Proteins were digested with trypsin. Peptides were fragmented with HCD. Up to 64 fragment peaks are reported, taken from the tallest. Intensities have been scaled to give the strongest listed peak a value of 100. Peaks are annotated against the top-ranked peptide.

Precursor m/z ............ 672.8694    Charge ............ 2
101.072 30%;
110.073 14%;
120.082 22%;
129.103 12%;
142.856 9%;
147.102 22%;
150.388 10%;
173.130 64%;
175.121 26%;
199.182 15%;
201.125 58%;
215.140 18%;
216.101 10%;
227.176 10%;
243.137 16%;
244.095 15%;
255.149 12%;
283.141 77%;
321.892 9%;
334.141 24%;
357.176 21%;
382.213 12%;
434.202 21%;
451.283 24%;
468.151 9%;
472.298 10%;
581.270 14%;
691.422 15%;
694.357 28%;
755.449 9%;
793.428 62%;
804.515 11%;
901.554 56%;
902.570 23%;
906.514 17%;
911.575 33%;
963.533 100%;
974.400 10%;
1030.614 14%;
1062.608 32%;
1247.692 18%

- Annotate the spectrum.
  175.121 y1, 434.202 y4, 581.270 y5, 694.357 y6, 793.428 y7, 906.514 y8, 963.533 y9, 1062.608 y10, 1247.692 y12, 283.141 b3, 382.213 b4, 255.149 a3, 101.072 immonium Q, 120.082 immonium F

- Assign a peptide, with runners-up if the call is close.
  * PGQVGIVLFGSDR (confidence 99%)